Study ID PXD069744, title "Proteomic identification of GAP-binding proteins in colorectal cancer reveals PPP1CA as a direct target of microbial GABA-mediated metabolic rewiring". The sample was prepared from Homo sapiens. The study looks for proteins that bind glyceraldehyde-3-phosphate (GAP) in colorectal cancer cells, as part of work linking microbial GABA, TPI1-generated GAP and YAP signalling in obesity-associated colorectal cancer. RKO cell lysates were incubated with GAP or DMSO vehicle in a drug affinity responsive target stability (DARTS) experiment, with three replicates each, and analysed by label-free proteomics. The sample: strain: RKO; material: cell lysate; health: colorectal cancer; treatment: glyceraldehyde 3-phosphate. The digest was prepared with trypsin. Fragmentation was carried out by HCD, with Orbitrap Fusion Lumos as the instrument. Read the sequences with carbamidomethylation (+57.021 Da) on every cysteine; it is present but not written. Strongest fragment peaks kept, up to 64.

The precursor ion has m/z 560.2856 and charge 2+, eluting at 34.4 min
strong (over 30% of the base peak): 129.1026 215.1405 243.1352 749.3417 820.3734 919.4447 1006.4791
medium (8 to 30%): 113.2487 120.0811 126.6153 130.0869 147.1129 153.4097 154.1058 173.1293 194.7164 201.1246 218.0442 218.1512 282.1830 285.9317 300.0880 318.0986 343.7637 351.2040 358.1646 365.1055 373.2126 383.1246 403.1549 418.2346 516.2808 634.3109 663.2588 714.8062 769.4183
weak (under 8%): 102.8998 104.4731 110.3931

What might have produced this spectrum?
1) LSVADSQ(deam)AEAK 98%

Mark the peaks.
y1 = 147.11 | y2 = 218.15 | y4 = 418.23 | y6 = 634.31 | y7 = 749.34 | y8 = 820.37 | y9 = 919.44 | y10 = 1006.48 | b2 = 201.12 | y1-H2O = 129.10 | y1-NH3 = 130.09 | b3-H2O = 282.18 | a2 = 173.13